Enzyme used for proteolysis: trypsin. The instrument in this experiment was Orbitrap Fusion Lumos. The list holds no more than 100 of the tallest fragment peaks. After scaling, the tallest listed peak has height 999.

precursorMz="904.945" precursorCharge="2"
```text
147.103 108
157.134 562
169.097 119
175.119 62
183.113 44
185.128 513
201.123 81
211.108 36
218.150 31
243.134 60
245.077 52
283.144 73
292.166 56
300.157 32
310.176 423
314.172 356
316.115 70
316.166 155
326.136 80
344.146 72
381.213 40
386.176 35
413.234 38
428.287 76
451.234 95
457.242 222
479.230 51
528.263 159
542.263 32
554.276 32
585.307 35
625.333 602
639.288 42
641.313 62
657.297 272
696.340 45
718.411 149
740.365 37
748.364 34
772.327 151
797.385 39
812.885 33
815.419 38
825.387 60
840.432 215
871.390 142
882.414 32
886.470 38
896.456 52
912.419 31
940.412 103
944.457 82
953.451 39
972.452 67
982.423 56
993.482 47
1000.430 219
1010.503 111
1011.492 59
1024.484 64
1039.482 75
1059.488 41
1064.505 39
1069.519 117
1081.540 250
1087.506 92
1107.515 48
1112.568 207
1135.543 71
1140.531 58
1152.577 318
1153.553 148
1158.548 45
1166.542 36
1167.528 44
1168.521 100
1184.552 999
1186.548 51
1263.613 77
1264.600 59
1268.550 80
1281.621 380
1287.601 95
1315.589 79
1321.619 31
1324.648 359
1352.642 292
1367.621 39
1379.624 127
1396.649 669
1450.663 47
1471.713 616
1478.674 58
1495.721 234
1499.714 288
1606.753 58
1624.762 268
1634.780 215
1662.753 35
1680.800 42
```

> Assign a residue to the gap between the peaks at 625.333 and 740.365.
The two peaks differ by 115.032; this matches aspartate (D), residue mass 115.027.

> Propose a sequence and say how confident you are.
  AIEVDEAANRDPAFYK | 0.99

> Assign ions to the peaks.
157.134  a2
169.097  int. PA
185.128  b2
243.134  int. IE
245.077  int. DE
292.166  y2-H2O
310.176  y2
314.172  b3
316.115  int. DEA
316.166  int. PAF
326.136  int. EVD-H2O
344.146  int. EVD
386.176  int. NRD
413.234  b4
457.242  y3
479.230  int. PAFY
528.263  b5
625.333  y5
639.288  b6-H2O
641.313  b12++
657.297  b6
740.365  y6
748.364  y13++
812.885  y14++
896.456  y7
993.482  y8-NH3
1010.503  y8
1064.505  y9-NH3
1069.519  b10
1081.540  y9
1135.543  y10-NH3
1152.577  y10
1166.542  b11-H2O
1167.528  b11-NH3
1184.552  b11
1263.613  b12-H2O
1264.600  b12-NH3
1281.621  b12
1324.648  a13
1352.642  b13
1379.624  y12-NH3
1396.649  y12
1471.713  a14
1478.674  y13-NH3
1495.721  y13
1499.714  b14
1606.753  y14-H2O
1624.762  y14
1634.780  a15
1662.753  b15

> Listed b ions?
b2, b3, b4, b5, b6, b10, b11, b12, b13, b14 and b15.

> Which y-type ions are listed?
y2, y3, y5, y6, y7, y8, y9, y10, y12, y13 and y14.

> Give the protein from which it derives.
Hemocyanin/hexamerin middle domain-containing protein (g.21749, A0A1B6FNL6, Cuerna arida), residues 430 to 445.